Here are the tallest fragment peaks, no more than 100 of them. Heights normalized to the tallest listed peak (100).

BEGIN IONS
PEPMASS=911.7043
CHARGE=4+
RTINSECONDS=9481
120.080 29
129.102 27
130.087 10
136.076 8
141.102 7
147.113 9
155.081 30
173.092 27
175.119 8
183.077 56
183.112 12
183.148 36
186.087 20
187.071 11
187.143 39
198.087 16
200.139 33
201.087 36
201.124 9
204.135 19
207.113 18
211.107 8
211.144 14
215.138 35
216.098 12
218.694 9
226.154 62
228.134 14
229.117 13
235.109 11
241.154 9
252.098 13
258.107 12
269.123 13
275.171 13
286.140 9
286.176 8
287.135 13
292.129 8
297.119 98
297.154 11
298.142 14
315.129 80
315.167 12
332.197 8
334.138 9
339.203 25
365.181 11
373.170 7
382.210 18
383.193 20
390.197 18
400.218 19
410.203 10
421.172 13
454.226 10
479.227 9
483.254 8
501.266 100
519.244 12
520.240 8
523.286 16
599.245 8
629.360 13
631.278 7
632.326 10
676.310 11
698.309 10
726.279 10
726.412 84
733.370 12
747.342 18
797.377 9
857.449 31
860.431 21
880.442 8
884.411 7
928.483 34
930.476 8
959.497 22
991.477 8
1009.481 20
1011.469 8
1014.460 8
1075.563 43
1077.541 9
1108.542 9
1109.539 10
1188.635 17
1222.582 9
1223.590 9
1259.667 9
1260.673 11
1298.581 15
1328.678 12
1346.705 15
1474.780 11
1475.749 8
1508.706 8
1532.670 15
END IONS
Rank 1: EANISFGEVESVVHSSATDPIQSAIFAMPKPAEGK (prob. 0.90)
PTMs: none
Molecular formula: C160H251N41O54S
Calculated monoisotopic mass: 3642.7876 Da
Error: +0.1 ppm
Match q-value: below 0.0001
Protein match: Periplasmic chaperone PpiD (ppiD, B4EU57)
Location: 523-557
Measured neutral mass: 3642.788 Da
Order not fixed by the main ion series: E1-A2, I4-I21, P31-E33
Ion assignments: 120.08 immonium F | 129.10 y1-H2O | 130.09 y1-NH3 | 147.11 y1 | 173.09 a2 | 183.08 b2-H2O | 183.11 internal IS-H2O | 183.15 internal PI-CO | 186.09 internal AN | 187.07 internal GE | 198.09 internal QS-H2O | 200.14 internal NI-CO | 201.09 b2 | 201.12 internal IS | 204.14 y2 | 207.11 internal SF-CO | 211.11 internal EV-H2O | 211.14 internal PI | 216.10 internal QS | 226.15 internal PK | 228.13 internal NI | 229.12 internal EV | 235.11 internal SF | 286.14 internal GEV | 286.18 internal SVV | 287.14 a3 | 292.13 internal SFG | 297.12 b3-H2O | 315.13 b3 | 315.17 y3-H2O | 332.20 internal AIF | 334.14 internal FGE | 339.20 internal PIQ | 400.22 internal IQSA | 410.20 b4-H2O | 421.17 internal SFGE | 454.23 internal DPIQ | 483.25 y5-H2O | 501.27 y5 | 523.29 internal PKPAE | 629.36 y6 | 726.41 y7 | 857.45 y8 | 928.48 y9 | 1075.56 y10 | 1188.64 y11 | 1259.67 y12 | 1260.67 y12 M+1 | 1328.68 y13-H2O | 1346.71 y13 | 1474.78 y14
Another precursor seems to contribute: AGEMDFDVVIASPDAMR [z=2] - 175.12 y1 | 258.11 b3 | 676.31 y6 | 747.34 y7 | 860.43 y8 | 959.50 y9

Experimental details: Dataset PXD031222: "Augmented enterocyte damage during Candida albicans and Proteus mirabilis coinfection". The study's record names Candida albicans and Proteus mirabilis HI4320. Sample details: strain: HI4320; medium: KBM cell culture medium; treatment: none (unconditioned medium); time: 5 h. The proteins underwent trypsin digestion. Run on Q Exactive HF.